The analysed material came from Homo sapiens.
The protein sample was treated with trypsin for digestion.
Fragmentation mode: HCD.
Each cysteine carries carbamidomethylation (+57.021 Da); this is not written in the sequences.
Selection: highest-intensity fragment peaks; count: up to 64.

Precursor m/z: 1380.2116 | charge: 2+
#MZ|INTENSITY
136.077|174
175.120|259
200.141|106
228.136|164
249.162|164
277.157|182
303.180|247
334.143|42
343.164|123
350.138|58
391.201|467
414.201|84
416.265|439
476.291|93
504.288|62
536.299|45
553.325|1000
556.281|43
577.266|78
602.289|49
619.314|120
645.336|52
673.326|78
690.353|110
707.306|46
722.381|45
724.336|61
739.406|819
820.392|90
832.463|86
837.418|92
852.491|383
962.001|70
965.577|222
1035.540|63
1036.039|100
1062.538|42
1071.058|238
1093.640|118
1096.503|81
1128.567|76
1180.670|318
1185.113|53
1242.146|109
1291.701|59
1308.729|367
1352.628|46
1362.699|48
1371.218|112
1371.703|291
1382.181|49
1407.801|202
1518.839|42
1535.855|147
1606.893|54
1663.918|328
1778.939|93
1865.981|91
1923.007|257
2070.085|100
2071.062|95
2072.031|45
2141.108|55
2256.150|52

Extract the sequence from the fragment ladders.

For precursor m/z 1380.2116 and charge 2+: neutral mass 2758.409 Da.

y series, read from the C-terminus, beginning at water plus a proton (19.018):
y1 175.120: +156.102 = R
y2 303.180: +128.060 = Q
y3 416.265: +113.085 = L/I
y4 553.325: +137.060 = H
y5 739.406: +186.081 = W
y6 852.491: +113.085 = L/I
y7 965.577: +113.086 = L/I
y8 1093.640: +128.063 = Q
y9 1180.670: +87.030 = S
y10 1308.729: +128.059 = Q
y11 1407.801: +99.072 = V
y12 1535.855: +128.054 = Q
y13 1606.893: +71.038 = A
y14 1663.918: +57.025 = G
y15 1778.939: +115.021 = D
y16 1865.981: +87.042 = S
y17 1923.007: +57.026 = G
y18 2070.085: +147.078 = F
y19 2141.108: +71.023 = A
y20 2256.150: +115.042 = D
End of the y ladder to MH+: 503.27 = an open gap

b ladder (N-terminus first), start = proton (1.007):
b2 277.157: +276.150 = a gap that could be L/I + Y
b3 391.201: +114.044 = N
b4 504.288: +113.087 = L/I
b5 619.314: +115.026 = D
b6 690.353: +71.039 = A
b7 837.418: +147.065 = F
b(n) 1096.503: +259.085 = a gap that could be C(+57.02) + V, or M + Q
b(n) 1352.628: +256.125 = maybe Q + Q

What the steps support is [gap 276.150]NLDAFGSDGAQVQSQLLWHLQR; they leave the rest open. Each L may be isoleucine.

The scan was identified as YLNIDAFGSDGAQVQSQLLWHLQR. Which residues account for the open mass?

276.150 = YL (calculated 276.147)
Its calculated mass is 2758.383 Da, and the precursor gives 2758.409.

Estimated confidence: very strong
Assignments: 136.077 -> immonium Y | 175.120 -> y1 | 200.141 -> int. LN-CO | 228.136 -> int. LN | 249.162 -> a2 | 277.157 -> b2 | 303.180 -> y2 | 334.143 -> int. DAF | 343.164 -> int. NID | 391.201 -> b3 | 414.201 -> int. NIDA | 416.265 -> y3 | 476.291 -> a4 | 504.288 -> b4 | 536.299 -> y4-NH3 | 553.325 -> y4 | 602.289 -> b5-NH3 | 619.314 -> b5 | 673.326 -> b6-NH3 | 690.353 -> b6 | 722.381 -> y5-NH3 | 739.406 -> y5 | 820.392 -> b7-NH3 | 832.463 -> y14^2+ | 837.418 -> b7 | 852.491 -> y6 | 962.001 -> y17^2+ | 965.577 -> y7 | 1035.540 -> y18^2+ | 1036.039 -> y18^2+ M+1 | 1062.538 -> y19-NH3^2+ | 1071.058 -> y19^2+ | 1093.640 -> y8 | 1096.503 -> b10 | 1128.567 -> y20^2+ | 1180.670 -> y9 | 1185.113 -> y21^2+ | 1242.146 -> y22^2+ | 1291.701 -> y10-NH3 | 1308.729 -> y10 | 1352.628 -> b13 | 1371.703 -> prec-NH3^2+ | 1407.801 -> y11 | 1518.839 -> y12-NH3 | 1535.855 -> y12 | 1606.893 -> y13 | 1663.918 -> y14 | 1778.939 -> y15 | 1865.981 -> y16 | 1923.007 -> y17 | 2070.085 -> y18 | 2141.108 -> y19 | 2256.150 -> y20